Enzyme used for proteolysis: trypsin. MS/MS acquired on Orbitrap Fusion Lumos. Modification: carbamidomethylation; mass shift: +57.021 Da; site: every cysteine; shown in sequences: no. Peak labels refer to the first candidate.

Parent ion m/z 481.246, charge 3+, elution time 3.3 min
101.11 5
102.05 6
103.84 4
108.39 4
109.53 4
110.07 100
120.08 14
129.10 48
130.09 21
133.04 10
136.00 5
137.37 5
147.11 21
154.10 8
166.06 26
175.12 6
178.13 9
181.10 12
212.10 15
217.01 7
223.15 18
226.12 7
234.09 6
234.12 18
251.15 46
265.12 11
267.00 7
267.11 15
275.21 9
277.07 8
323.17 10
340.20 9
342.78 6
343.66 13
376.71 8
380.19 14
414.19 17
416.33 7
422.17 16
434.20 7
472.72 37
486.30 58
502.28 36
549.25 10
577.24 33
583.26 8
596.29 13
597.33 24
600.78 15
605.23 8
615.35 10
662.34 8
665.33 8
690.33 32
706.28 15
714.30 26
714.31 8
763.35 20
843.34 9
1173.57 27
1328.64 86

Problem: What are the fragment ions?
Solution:
mz,ion
147.11,y1
275.21,y2
486.30,y4
615.35,y5
376.71,y6^2
596.29,y9^2
1328.64,y10
251.15,b2
380.19,b3
690.33,b5
414.19,b6^2
129.10,y1-H2O
130.09,y1-NH3
597.33,y5-H2O
1173.57,y9-H2O
223.15,a2
212.10,internal PN
267.11,internal HE
340.20,internal PNK
577.24,internal HEYF
101.11,imm. K
102.05,imm. E
110.07,imm. H
120.08,imm. F

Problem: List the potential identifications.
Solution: LHEYFHEPNKK (secure, 99%)